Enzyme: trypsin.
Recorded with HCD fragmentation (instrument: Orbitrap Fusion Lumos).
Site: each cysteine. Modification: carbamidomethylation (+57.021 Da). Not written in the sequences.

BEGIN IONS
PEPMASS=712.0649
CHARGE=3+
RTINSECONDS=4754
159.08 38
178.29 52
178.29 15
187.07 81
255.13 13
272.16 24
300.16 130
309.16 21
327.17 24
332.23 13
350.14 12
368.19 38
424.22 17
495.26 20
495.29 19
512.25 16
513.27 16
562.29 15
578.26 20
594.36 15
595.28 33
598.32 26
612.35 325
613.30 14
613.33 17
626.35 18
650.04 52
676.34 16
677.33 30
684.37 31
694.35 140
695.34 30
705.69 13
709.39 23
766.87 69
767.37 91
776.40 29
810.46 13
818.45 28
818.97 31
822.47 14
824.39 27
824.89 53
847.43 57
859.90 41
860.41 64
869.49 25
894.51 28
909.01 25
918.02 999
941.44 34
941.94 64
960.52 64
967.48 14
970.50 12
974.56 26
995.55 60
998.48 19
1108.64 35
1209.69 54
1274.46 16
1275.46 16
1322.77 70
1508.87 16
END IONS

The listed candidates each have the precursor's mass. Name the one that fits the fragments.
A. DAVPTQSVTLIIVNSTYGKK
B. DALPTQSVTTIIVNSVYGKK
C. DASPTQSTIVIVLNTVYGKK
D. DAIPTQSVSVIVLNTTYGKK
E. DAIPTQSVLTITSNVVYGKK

The answer is E. Counting the matched b and y ions gives 4 for A, 12 for B, 5 for C, 10 for D and 15 for E.

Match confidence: 99%
Fragment matches: y3+ at 332.23, y4+ at 495.29, y5+ at 594.36, y8+ at 894.51, y9+ at 995.55, y10+ at 1108.64, y11+ at 1209.69, y12+ at 1322.77, y14+ at 1508.87, y15++ at 818.97, y16++ at 869.49, y17++ at 918.02, y17+++ at 612.35, y18++ at 974.56, y18+++ at 650.04, b2+ at 187.07, b3+ at 300.16, y15-NH3++ at 810.46, y17-H2O++ at 909.01, b7-H2O+ at 695.34, a2+ at 159.08, a3+ at 272.16, int. PTQ-H2O at 309.16, int. PTQ at 327.17, int. PTQSV at 513.27, int. PTQSVL at 626.35
Another precursor seems to contribute: RLDEVYALYADPDADFDKLAAEQGR, 4+, precursor 711.10. Ions: b5+ at 613.33, b6+ at 776.40, b7+ at 847.43, b8+ at 960.52